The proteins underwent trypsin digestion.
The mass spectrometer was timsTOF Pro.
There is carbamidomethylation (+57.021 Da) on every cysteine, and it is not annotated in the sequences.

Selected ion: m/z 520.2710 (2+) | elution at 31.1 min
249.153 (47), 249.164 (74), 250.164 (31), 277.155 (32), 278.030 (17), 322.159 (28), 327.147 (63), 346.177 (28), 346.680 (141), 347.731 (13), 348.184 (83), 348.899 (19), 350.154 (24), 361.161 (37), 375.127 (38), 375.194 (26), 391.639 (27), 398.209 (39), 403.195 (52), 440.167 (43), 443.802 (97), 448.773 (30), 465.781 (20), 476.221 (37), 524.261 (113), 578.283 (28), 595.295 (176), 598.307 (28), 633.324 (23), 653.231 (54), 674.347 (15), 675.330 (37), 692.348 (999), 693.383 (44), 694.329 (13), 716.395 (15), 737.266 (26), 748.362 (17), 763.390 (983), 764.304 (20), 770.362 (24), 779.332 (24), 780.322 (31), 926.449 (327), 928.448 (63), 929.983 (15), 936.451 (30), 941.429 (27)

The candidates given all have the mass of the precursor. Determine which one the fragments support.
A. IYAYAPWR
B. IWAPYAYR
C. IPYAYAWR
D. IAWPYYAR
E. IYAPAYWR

(E)

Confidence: almost certain
Identified fragments: 692.348 is y5 | 763.390 is y6 | 926.449 is y7 | 595.295 is y4 | 346.680 is y5++ | 524.261 is y3 | 249.164 is a2 | 403.195 is internal YAPA | 675.330 is y5-NH3 | 277.155 is b2 | 578.283 is y4-NH3